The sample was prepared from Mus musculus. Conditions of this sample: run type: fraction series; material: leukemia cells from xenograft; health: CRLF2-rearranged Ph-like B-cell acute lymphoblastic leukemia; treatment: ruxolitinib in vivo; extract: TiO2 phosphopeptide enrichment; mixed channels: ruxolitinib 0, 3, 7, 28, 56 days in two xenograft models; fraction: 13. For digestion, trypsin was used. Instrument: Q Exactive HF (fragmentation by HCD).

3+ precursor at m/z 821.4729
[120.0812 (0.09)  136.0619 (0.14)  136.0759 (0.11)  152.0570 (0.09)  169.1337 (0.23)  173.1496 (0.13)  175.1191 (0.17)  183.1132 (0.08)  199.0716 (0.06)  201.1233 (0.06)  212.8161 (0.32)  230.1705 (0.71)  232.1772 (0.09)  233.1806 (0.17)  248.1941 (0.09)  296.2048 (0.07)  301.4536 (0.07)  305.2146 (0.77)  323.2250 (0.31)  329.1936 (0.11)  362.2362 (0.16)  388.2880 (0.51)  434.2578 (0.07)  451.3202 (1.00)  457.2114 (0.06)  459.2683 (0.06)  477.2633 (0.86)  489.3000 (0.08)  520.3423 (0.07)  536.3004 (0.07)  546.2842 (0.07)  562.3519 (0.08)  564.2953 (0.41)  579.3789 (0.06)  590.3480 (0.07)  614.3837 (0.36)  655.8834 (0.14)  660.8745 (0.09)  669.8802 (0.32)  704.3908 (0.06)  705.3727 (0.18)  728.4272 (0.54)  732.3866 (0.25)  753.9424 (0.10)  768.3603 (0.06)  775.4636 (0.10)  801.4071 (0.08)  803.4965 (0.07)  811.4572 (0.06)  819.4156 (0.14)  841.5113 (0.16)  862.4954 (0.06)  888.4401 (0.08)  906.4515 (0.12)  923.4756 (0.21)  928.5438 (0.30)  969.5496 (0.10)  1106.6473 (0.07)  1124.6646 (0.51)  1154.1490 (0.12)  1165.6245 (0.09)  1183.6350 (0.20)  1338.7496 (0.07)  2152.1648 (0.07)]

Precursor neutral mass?
Neutral mass = 3 × (m/z − 1.00728) = 2461.397 Da.

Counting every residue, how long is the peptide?
15 residues in total.

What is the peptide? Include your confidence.
#1 (tmtpro)-GDSPASSK(tmtpro)PVSINYK(tmtpro) - secure, 99%

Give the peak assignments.
y1 = 451.32; b2 = 477.26; intact tag = 305.21; y3 = 728.43; y7 = 1124.66; b3 = 564.30; y2 = 614.38; b8++ = 669.88; y5 = 928.54; b5 = 732.39; b1 = 362.24; y4 = 841.51; b6 = 819.42; b7 = 906.45; Imm-Y = 136.08; int(PASSK(tmtpro)) = 775.46; b8-H2O++ = 660.87; b7-H2O = 888.44; int(SI-H2O) = 183.11; b6-H2O = 801.41; int(SK(tmtpro)) = 520.34; b3-H2O = 546.28; a3 = 536.30; b8 = 1338.75; y7-H2O = 1106.65; a5 = 704.39; int(SI) = 201.12; b11++ = 811.46

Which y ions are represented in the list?
y1, y2, y3, y4, y5 and y7.

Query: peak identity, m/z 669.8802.
m/z 669.8802 is due to b8++, that is, the first 8 residues (GDSPASSK), charge 2+.

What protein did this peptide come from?
Fibronectin (Fn1, P11276), residues 1615 to 1629.